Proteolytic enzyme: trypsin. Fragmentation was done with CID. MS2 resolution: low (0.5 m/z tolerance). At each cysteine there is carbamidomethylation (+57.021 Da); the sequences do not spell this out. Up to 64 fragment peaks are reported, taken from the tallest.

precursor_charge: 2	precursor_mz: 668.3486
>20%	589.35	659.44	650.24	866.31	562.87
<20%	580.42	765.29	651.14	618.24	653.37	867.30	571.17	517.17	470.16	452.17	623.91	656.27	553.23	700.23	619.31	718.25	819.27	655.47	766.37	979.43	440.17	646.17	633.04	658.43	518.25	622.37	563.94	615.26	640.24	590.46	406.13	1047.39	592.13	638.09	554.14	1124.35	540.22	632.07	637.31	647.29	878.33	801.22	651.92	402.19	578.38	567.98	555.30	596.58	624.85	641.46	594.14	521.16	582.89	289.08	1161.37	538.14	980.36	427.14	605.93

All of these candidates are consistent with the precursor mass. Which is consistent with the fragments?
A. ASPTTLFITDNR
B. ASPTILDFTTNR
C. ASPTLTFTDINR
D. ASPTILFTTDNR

Answer: C
Compare the matched b and y ions: 12 for A, 10 for B, 15 for C and 10 for D.

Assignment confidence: confident, 99%
Annotation: 289.08 y(2)+ | 402.19 y(3)+ | 452.17 b(5)-H2O+ | 470.16 b(5)+ | 517.17 y(4)+ | 553.23 b(6)-H2O+ | 571.17 b(6)+ | 580.42 y(10)-H2O++ | 589.35 y(10)++ | 618.24 y(5)+ | 619.31 y(5)+ 13C | 659.44 precursor-H2O++ | 700.23 b(7)-H2O+ | 718.25 b(7)+ | 765.29 y(6)+ | 766.37 y(6)+ 13C | 819.27 b(8)+ | 866.31 y(7)+ | 867.30 y(7)+ 13C | 979.43 y(8)+ | 980.36 y(8)+ 13C | 1047.39 b(10)+